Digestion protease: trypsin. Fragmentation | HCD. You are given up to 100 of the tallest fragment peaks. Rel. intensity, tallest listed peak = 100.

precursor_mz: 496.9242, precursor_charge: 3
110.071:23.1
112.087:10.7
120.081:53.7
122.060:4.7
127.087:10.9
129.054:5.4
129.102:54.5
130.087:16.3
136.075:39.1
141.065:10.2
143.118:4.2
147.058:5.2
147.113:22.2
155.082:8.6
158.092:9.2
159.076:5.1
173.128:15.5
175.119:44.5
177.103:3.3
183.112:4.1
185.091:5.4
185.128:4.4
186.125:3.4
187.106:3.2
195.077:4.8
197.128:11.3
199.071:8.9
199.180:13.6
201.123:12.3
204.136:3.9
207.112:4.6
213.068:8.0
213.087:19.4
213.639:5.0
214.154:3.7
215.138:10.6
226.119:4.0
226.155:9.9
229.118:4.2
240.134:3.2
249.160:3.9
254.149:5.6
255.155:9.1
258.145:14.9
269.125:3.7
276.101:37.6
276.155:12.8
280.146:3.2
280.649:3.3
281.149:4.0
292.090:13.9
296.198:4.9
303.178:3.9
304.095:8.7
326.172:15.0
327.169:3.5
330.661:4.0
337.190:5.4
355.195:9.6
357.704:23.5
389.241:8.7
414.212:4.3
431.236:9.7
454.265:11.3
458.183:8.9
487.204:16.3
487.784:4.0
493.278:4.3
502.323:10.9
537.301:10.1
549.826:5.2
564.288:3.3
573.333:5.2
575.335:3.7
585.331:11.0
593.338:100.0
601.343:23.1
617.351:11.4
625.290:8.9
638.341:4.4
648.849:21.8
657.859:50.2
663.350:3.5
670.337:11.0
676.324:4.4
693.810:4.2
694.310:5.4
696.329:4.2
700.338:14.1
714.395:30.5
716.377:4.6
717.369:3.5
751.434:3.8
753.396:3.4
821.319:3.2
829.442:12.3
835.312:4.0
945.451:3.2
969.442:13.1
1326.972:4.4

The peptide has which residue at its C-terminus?
Residue: arginine (R).

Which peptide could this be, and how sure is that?
[+43.0058]-MESLRLDGLQQR
Conf.: 0.99
Competing matches: none

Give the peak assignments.
y1	175.119
y2	303.178
y3	431.236
y5	601.343
y6	716.377
y7	829.442
y8++	493.278
y9++	549.826
y10++	593.338
y11++	657.859
b2	304.095
b5++	330.661
b8	945.451
y1-NH3	158.092
y3-NH3	414.212
y11-H2O++	648.849
a1	147.058
a2	276.101
imm R-NH3	112.087